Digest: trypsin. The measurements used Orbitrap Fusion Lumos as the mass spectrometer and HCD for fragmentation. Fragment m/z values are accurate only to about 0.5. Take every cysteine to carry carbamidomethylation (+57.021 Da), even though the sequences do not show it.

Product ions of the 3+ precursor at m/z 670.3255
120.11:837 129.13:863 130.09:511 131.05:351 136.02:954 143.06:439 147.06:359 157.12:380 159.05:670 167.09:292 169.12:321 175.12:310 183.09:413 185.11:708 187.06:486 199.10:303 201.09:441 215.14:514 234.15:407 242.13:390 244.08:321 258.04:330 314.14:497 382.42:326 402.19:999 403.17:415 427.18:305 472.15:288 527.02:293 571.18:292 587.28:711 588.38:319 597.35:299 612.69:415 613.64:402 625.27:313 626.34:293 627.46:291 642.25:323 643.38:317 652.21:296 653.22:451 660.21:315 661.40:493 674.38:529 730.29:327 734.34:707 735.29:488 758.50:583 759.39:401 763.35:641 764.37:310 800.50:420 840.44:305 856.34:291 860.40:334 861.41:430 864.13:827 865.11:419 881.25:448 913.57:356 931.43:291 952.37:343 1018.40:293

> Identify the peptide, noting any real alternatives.
LAELSEDLGEAM(ox)FGQPASK 0.99

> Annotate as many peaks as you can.
402.19: y4 | 120.11: imm. F | 587.28: y6 | 185.11: b2 | 734.34: y7 | 314.14: b3 | 881.25: y8 | 234.15: y2 | 157.12: a2 | 147.06: y1 | 952.37: y9 | 588.38: y6 iso1 | 427.18: b4 | 167.09: b2-H2O

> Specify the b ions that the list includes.
b2, b3 and b4.